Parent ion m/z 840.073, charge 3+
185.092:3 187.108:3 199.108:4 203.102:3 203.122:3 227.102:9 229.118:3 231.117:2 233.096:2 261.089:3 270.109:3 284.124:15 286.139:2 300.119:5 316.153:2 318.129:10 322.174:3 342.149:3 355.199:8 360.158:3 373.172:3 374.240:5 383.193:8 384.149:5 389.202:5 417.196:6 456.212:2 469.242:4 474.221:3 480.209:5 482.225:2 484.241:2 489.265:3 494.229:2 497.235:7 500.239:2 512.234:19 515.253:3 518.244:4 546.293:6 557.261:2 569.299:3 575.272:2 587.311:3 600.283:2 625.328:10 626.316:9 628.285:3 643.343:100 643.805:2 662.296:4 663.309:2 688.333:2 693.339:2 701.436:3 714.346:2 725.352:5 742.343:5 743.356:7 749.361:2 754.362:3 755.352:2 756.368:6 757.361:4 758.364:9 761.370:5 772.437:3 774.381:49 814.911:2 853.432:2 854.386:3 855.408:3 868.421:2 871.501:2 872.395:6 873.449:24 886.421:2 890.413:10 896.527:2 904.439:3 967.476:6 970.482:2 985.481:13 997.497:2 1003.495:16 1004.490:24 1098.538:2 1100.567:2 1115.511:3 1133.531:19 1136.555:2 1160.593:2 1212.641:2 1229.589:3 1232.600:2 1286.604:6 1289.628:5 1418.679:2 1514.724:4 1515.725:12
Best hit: TTDVTGSVELPEGVEMVMPGDNLK
How sure: secure, 99%
Next best: -
Calculated mass: 2517.1979 Da
Explained intensity: 83%
Observed mass: 2517.197 Da
Interpreted peaks:
185.092	b2-H2O
187.108	internal-SV
199.108	internal-PE-CO
203.102	b2
203.122	internal-MV-CO
227.102	internal-PE
229.118	internal-VE
231.117	internal-MV
233.096	internal-EM-CO
261.089	internal-EM
270.109	internal-PGD
284.124	internal-PEG
286.139	internal-EGV
300.119	b3-H2O
316.153	internal-TDV
318.129	b3
322.174	y6 2+
342.149	internal-VEM-H2O
360.158	internal-VEM
373.172	internal-DVTG
374.240	y3
383.193	internal-PEGV
384.149	internal-PGDN
389.202	a4
417.196	b4
489.265	y4
494.229	y9-NH3 2+
497.235	internal-PGDNL
500.239	b5-H2O
512.234	internal-PEGVE
518.244	b5
546.293	y5
557.261	b6-H2O
575.272	b6
625.328	y6-H2O
626.316	y6-NH3
643.343	y6
662.296	b7
743.356	b8-H2O
749.361	y14-H2O 2+
756.368	y7-H2O
757.361	y7-NH3
758.364	y14 2+
761.370	b8
774.381	y7
814.911	y15 2+
872.395	b9-H2O
873.449	y8
890.413	b9
985.481	b10-H2O
1003.495	b10
1004.490	y9
1115.511	y10-H2O
1133.531	y10
1229.589	b12
1232.600	y11
1286.604	b13
1289.628	y12
1418.679	y13
1514.724	b15
1515.725	y14

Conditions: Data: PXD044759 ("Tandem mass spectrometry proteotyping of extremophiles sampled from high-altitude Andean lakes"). Environmental isolates cultivated from high-altitude Andean lakes were identified by tandem mass spectrometry proteotyping and compared with 16S rRNA gene sequencing. This dataset holds the shotgun proteome of isolate SS13, a potential new genus related to Chromatiaceae/Alteromonadaceae, searched against a Rheinheimera pan-proteome and its own genome-derived database. Conditions of this sample: organism: unclassified Chromatiaceae bacterium; strain: isolate SS13; material: cells. Cleaved with trypsin. Spectra were acquired on Q Exactive HF.